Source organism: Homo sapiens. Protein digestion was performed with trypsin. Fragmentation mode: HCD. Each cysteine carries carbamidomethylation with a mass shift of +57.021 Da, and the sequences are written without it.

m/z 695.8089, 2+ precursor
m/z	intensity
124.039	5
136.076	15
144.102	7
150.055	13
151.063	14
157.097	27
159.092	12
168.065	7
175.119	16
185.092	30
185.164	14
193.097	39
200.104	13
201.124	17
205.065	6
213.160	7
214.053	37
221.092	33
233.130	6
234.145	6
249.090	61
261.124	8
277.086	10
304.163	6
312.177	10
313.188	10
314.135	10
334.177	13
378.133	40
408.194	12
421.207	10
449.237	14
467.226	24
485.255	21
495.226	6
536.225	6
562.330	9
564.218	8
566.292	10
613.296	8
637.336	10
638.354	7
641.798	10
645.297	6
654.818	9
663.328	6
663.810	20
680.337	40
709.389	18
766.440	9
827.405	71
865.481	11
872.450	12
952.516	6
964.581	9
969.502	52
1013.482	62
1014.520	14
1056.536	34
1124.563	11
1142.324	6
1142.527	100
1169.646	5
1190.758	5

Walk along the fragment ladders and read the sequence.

Precursor at m/z 695.8089 and 2+, hence neutral mass 1389.603 Da.

Reading from the C-terminal end, the y series starts at water plus a proton (19.018):
y1 175.119: +156.101 = R
y2 304.163: +129.044 = E
y3 467.226: +163.063 = Y
y4 566.292: +99.066 = V
y5 680.337: +114.045 = N
y6 827.405: +147.068 = F
y7 1013.482: +186.077 = W
y8 1142.527: +129.045 = E
Remaining mass between the last y ion and MH+: 248.08 = perhaps M(+15.99) + T (order unknown)

b-ion ladder, read starting at the N-terminus, from a single proton (1.007):
b2 249.090: +248.083 = perhaps M(+15.99) + T (order unknown)
b3 378.133: +129.043 = E
b4 564.218: +186.085 = W

Together the steps give (248.083 Da)EWFNVYER, with each open stretch written as its mass.

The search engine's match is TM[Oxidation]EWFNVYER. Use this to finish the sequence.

TM[Oxidation] weighs 248.083, for the gap of 248.083.
Calculated mass 1389.602 Da; observed 1389.603 Da.

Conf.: 99%
Matched peaks: 1142.527: y8, 827.405: y6, 1013.482: y7, 249.090: b2, 378.133: b3, 680.337: y5, 221.092: a2, 185.092: b2-CH4SO, 467.226: y3, 663.810: p-CH4SO^2+, 175.119: y1, 136.076: imm Y, 159.092: imm W, 314.135: b3-CH4SO, 566.292: y4, 277.086: internal M[Oxidation]E, 564.218: b4, 304.163: y2